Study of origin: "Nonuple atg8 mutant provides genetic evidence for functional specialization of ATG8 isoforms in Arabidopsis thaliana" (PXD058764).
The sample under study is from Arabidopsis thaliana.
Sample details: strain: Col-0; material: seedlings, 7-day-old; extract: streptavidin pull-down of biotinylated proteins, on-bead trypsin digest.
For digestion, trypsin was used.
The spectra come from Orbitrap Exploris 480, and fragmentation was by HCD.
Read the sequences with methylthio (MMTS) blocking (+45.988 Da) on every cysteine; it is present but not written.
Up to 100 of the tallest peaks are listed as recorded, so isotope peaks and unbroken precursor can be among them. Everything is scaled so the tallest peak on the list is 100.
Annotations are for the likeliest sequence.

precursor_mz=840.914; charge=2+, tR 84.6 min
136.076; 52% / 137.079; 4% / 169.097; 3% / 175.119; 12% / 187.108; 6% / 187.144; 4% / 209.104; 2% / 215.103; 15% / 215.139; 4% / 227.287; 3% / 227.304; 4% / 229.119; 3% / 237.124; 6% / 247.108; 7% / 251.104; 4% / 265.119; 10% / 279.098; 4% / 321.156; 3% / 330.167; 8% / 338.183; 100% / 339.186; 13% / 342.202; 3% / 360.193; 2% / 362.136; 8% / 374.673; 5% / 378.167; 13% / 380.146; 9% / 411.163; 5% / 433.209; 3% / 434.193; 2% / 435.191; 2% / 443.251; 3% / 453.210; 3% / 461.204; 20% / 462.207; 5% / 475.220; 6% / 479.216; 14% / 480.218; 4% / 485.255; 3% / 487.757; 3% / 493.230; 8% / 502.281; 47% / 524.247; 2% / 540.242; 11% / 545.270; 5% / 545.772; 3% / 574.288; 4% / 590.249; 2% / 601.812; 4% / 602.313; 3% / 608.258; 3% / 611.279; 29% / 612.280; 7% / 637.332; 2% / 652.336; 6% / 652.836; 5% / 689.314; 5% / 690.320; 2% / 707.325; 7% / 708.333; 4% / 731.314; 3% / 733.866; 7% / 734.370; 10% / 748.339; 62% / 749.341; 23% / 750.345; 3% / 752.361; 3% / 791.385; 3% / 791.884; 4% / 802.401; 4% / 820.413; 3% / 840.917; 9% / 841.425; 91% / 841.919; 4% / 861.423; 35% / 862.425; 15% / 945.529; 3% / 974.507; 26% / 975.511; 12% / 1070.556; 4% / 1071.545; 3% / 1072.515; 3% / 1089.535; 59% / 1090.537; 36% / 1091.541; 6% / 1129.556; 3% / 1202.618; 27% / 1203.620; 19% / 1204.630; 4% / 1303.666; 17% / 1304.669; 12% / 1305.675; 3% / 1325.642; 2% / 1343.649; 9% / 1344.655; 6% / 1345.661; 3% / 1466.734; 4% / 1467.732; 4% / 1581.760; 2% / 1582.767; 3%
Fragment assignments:
175.12  y1
338.18  y2
453.21  y3
540.24  y4
611.28  y5
748.34  y6
861.42  y7
974.51  y8
487.76  y8^2
1089.54  y9
545.27  y9^2
1202.62  y10
601.81  y10^2
1303.67  y11
652.34  y11^2
1466.73  y12
733.87  y12^2
1581.76  y13
791.39  y13^2
215.10  b2
378.17  b3
479.22  b4
707.33  b6
820.41  b7
1070.56  b9
1343.65  b12
321.16  y2-NH3
731.31  y6-NH3
1072.52  y9-NH3
461.20  b4-H2O
574.29  b5-H2O
689.31  b6-H2O
802.40  b7-H2O
1325.64  b12-H2O
187.11  a2
840.92  precursor^2
187.14  int. TI-CO
209.10  int. HA
215.14  int. TI
229.12  int. ID
237.12  int. YT-CO
247.11  int. YT-H2O
251.10  int. DY-CO
265.12  int. YT
279.10  int. DY
330.17  int. TID
342.20  int. IDL
362.14  int. DYT-H2O
380.15  int. DYT
411.16  int. HASD
443.25  int. TIDL
493.23  int. DYTI
136.08  Y immonium
137.08  Y immonium M+1
339.19  y2 M+1
462.21  b4-H2O M+1
480.22  b4 M+1
545.77  y9^2 M+1
602.31  y10^2 M+1
612.28  y5 M+1
652.84  y11^2 M+1
690.32  b6-H2O M+1
708.33  b6 M+1
734.37  y12^2 M+1
749.34  y6 M+1
750.35  y6 M+2
791.88  y13^2 M+1
862.43  y7 M+1
975.51  y8 M+1
1090.54  y9 M+1
1091.54  y9 M+2
1203.62  y10 M+1
1204.63  y10 M+2
1304.67  y11 M+1
1305.68  y11 M+2
1344.66  b12 M+1
1345.66  b12 M+2
1467.73  y12 M+1
1582.77  y13 M+1
Likeliest peptide: VDYTIDLLHASDYR
Confidence: 0.99
Lower-ranked matches: none in contention
Modified residues: none; Calculated monoisotopic mass: 1679.8155 Da; Share of listed intensity explained: 82%; Bond coverage: 13 of 13; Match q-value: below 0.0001; Specificity: one end was not made by the enzyme; Residues whose order the peaks leave open: none